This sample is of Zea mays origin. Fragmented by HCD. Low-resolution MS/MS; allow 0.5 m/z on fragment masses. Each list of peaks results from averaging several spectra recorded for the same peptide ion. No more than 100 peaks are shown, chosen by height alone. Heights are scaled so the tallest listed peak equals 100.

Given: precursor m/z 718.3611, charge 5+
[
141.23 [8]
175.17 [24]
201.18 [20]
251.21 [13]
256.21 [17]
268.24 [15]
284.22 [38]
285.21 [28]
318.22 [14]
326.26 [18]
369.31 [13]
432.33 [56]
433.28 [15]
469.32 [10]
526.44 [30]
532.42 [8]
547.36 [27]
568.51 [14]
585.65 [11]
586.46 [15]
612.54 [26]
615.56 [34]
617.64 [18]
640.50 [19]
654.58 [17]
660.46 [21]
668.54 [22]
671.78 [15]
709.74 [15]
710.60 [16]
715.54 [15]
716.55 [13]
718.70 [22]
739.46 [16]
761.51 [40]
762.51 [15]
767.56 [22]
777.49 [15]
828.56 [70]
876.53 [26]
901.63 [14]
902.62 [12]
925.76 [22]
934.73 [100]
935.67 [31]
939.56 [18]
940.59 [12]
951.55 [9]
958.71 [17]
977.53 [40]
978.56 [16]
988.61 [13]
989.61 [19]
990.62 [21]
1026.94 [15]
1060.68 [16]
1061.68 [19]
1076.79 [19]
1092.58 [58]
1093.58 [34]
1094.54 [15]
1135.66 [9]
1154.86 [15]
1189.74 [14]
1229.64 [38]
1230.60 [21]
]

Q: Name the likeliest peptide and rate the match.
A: (ac)-AAVFFHHVVGDLTVGKPEVAELHDTDTLDDAAR, confident

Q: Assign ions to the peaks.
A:
y1+	175.17
y4+	432.33
y5+	547.36
y6+	660.46
y7+	761.51
y8+	876.53
y9+	977.53
y10+	1092.58
y11+	1229.64
y11++	615.56
y17++	934.73
y20++	1076.79
y31+++	1135.66
b3+	284.22
b6+	715.54
b8+	951.55
b12++	668.54
a3+	256.21
y4+ iso1	433.28
y7+ iso1	762.51
y9+ iso1	978.56
y10+ iso1	1093.58
y11+ iso1	1230.60